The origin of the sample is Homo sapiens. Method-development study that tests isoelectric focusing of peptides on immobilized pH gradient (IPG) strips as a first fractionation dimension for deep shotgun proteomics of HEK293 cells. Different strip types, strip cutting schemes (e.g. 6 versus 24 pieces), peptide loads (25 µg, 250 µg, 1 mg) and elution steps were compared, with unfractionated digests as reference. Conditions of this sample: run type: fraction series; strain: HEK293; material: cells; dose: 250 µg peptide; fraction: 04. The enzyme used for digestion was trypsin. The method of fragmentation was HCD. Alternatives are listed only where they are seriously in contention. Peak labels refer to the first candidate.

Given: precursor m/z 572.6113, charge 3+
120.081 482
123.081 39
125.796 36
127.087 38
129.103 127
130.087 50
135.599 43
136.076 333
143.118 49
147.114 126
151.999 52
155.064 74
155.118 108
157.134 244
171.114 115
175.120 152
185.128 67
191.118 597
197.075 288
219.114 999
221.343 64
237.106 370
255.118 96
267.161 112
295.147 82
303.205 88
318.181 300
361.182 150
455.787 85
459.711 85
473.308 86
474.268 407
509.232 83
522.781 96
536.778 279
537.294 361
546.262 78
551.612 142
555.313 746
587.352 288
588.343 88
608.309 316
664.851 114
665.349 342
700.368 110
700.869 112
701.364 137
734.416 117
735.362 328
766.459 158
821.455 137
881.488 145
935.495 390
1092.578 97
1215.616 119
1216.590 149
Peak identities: 175.120 -> y1; 361.182 -> y3; 474.268 -> y4; 587.352 -> y5; 734.416 -> y6; 821.455 -> y7; 935.495 -> y8; 536.778 -> y9++; 735.362 -> y12++; 219.114 -> a2; 120.081 -> imm F; 136.076 -> imm Y
Best candidate: M[+15.9949]VFSYHNSFLIADR
Certainty: near certain
Precursor error: -1.0 ppm
Intensity explained: 37%
Bond coverage: 9 of 13
Protein match: Secernin-3 (SCRN3, Q0VDG4)
Residues: 148-161
Species: Homo sapiens
Observed mass: 1714.812 Da
Residues the ladder does not order: M1-V2, F3-Y5, A12-D13